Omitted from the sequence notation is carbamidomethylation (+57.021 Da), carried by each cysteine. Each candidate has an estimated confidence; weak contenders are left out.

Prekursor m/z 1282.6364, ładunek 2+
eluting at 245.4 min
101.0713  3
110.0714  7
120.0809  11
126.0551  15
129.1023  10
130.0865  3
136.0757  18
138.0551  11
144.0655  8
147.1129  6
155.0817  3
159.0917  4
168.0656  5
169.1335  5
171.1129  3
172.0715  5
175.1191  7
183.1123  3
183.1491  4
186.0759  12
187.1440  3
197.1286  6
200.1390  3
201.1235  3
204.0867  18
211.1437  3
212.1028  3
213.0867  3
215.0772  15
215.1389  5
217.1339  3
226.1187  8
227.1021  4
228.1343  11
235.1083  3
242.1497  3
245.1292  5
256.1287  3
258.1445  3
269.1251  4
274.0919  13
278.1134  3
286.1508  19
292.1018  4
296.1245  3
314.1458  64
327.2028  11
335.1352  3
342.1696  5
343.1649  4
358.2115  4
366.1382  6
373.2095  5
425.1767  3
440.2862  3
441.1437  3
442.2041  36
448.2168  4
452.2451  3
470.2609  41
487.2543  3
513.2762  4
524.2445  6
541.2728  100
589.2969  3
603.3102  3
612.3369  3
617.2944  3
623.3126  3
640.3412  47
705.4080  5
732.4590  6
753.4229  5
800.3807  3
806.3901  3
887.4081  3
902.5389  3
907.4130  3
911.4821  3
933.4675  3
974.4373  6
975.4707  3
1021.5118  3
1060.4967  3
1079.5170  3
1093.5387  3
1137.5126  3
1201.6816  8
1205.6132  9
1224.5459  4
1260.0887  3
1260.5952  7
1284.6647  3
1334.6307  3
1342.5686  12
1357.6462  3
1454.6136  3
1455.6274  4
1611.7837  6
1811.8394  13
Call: [Carbamyl]-GNVQVVIPFLTESYSSSQDPPEK, almost certain, 99%
Chemical formula: C113H174N28O40 | Error: +5.5 ppm | Bonds covered: 15 of 22 | Organism: Homo sapiens | Measured neutral mass: 2563.258 Da
Labelled peaks:
ion	m/z
immonium Q	101.0713
immonium F	120.0809
y1-18	129.1023
y1-17	130.0865
immonium Y	136.0757
y1	147.1129
internal IP-28	183.1491
internal LT-28	187.1440
internal LT-18	197.1286
internal VQ-28	200.1390
internal IP	211.1437
internal DP	213.0867
b2	215.0772
internal LT	215.1389
internal PF-28	217.1339
internal PE	227.1021
internal VQ	228.1343
internal PF	245.1292
y2-18	258.1445
a3	286.1508
b3	314.1458
internal VQV	327.2028
internal IPF	358.2115
y3	373.2095
b4-17	425.1767
internal QVVI	440.2862
b4	442.2041
y4-18	452.2451
y4	470.2609
a5	513.2762
b5-17	524.2445
b5	541.2728
b6-17	623.3126
b6	640.3412
b7	753.4229
y7	800.3807
y8	887.4081
y9	974.4373
y10	1137.5126
y11	1224.5459
y13	1454.6136
y13 isotope	1455.6274
y16	1811.8394

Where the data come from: Species of origin: Homo sapiens. Recorded for this sample: material: cell line; strain: SNU119. Digestion enzyme: trypsin. Frag. method: HCD.